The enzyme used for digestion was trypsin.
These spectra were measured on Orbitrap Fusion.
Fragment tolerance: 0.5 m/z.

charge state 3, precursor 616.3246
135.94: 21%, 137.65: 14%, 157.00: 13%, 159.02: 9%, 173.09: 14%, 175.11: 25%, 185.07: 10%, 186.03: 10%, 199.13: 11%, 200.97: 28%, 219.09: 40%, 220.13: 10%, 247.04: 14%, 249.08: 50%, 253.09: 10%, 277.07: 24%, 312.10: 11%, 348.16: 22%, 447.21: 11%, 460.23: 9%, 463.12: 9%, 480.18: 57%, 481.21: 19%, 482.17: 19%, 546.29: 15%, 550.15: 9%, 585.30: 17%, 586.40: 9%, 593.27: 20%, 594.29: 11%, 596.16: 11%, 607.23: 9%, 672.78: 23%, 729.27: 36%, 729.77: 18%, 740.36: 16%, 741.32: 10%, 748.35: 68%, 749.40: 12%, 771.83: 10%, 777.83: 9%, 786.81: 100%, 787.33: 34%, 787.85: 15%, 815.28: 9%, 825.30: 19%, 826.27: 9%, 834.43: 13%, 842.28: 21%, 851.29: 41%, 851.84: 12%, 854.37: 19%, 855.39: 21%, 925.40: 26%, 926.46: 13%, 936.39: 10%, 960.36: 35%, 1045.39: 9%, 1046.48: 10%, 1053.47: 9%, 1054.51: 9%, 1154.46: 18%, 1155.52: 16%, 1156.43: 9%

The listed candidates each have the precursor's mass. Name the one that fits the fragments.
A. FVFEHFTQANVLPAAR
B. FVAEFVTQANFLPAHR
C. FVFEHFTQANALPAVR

Which one? B, FVAEFVTQANFLPAHR. Tally of matched b and y ions: 5 for A, 14 for B and 7 for C.

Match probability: 0.99
Peaks accounted for: 175.11 (y1), 312.10 (y2), 480.18 (y4), 593.27 (y5), 740.36 (y6), 854.37 (y7), 925.40 (y8), 1053.47 (y9), 1154.46 (y10), 247.04 (b2), 447.21 (b4), 219.09 (a2), 157.00 (y1-H2O or y2++), 463.12 (y4-NH3 or y8++), 481.21 (y4 M+1), 926.46 (y8 M+1), 1155.52 (y10 M+1)